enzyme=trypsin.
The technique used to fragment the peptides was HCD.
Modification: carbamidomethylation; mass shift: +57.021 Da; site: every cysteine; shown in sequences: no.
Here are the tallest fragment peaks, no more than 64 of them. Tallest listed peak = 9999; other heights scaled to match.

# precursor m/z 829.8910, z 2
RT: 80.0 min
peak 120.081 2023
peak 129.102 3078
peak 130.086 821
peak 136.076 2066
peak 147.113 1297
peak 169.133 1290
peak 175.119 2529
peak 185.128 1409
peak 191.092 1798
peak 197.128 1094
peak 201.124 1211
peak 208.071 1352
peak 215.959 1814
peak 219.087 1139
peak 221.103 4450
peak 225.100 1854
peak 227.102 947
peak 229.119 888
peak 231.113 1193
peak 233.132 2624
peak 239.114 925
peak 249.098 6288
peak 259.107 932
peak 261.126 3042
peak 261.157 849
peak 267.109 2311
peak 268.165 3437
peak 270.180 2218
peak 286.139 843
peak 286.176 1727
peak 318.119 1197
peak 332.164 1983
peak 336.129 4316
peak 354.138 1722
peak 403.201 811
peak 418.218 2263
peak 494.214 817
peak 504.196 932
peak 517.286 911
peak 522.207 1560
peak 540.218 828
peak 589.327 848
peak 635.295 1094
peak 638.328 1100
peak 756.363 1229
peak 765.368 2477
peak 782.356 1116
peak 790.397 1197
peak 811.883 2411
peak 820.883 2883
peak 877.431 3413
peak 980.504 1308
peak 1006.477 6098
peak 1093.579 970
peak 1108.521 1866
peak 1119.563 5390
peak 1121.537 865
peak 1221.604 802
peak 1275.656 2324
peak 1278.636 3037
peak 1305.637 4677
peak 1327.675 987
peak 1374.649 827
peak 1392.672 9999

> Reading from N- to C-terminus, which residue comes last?
Arginine, R.

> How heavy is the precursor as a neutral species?
Result 1657.767 Da; calc: (m/z − 1.00728) × 2.

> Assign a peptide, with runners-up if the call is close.
#1 (ac)-SHSWLESCIVGWR: 90%

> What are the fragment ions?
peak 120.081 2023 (?)
peak 129.102 3078 (?)
peak 130.086 821 (?)
peak 136.076 2066 (?)
peak 147.113 1297 (?)
peak 169.133 1290 (?)
peak 175.119 2529 (y_1)
peak 185.128 1409 (?)
peak 191.092 1798 (?)
peak 197.128 1094 (?)
peak 201.124 1211 (?)
peak 208.071 1352 (?)
peak 215.959 1814 (?)
peak 219.087 1139 (?)
peak 221.103 4450 (?)
peak 225.100 1854 (internal-HS)
peak 227.102 947 (?)
peak 229.119 888 (?)
peak 231.113 1193 (?)
peak 233.132 2624 (?)
peak 239.114 925 (a_2)
peak 249.098 6288 (b_2-H2O)
peak 259.107 932 (?)
peak 261.126 3042 (?)
peak 261.157 849 (?)
peak 267.109 2311 (b_2)
peak 268.165 3437 (?)
peak 270.180 2218 (internal-IVG)
peak 286.139 843 (?)
peak 286.176 1727 (?)
peak 318.119 1197 (?)
peak 332.164 1983 (?)
peak 336.129 4316 (b_3-H2O)
peak 354.138 1722 (b_3)
peak 403.201 811 (?)
peak 418.218 2263 (y_3)
peak 494.214 817 (?)
peak 504.196 932 (?)
peak 517.286 911 (y_4)
peak 522.207 1560 (b_4-H2O)
peak 540.218 828 (b_4)
peak 589.327 848 (?)
peak 635.295 1094 (b_5-H2O)
peak 638.328 1100 (?)
peak 756.363 1229 (y_12-H2O++)
peak 765.368 2477 (y_12++)
peak 782.356 1116 (b_6)
peak 790.397 1197 (y_6)
peak 811.883 2411 (?)
peak 820.883 2883 (precursor-H2O++)
peak 877.431 3413 (y_7)
peak 980.504 1308 (?)
peak 1006.477 6098 (y_8)
peak 1093.579 970 (?)
peak 1108.521 1866 (?)
peak 1119.563 5390 (y_9)
peak 1121.537 865 (?)
peak 1221.604 802 (?)
peak 1275.656 2324 (?)
peak 1278.636 3037 (?)
peak 1305.637 4677 (y_10)
peak 1327.675 987 (?)
peak 1374.649 827 (y_11-H2O)
peak 1392.672 9999 (y_11)

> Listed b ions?
b2, b3, b4 and b6.

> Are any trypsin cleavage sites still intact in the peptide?
No missed sites.

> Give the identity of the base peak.
That's y_11 at m/z 1392.672, in other words the last 11 residues (SWLESCIVGWR), charge 1+.

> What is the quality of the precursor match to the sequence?
That is an error of +0.2 ppm, since the calculated m/z is 829.8908.